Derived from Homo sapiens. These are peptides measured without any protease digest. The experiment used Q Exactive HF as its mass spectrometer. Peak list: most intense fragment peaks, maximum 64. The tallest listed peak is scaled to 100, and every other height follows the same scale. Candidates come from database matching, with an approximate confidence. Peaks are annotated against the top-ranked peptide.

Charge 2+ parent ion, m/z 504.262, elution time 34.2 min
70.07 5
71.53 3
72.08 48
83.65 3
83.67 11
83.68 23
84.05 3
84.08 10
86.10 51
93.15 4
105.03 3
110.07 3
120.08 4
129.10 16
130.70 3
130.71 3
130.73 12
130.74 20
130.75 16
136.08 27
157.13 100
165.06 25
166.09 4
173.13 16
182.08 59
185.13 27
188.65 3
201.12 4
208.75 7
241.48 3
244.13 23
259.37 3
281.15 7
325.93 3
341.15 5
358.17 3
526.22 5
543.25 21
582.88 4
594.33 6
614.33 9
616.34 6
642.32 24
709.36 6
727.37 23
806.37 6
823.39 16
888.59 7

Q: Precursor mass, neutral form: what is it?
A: 1006.509 Da, obtained as 2 × (m/z − 1.00728).

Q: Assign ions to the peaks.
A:
mz,ion
182.08,y1 +Y
281.15,y2 +V
594.33,y5 +KGQ
709.36,y6 +D
823.39,y7 +N
185.13,b2 +AL
727.37,b7
806.37,y7-NH3
157.13,a2
244.13,DK internal
358.17,NDK internal
72.08,imm V
84.05,imm Q-NH3
84.08,imm K-NH3
86.10,imm L/I
136.08,imm Y

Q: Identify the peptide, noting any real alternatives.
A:
  ALNDKGQVY (99%)

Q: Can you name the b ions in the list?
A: b2 and b7.

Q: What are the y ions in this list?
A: y1, y2, y5, y6 and y7.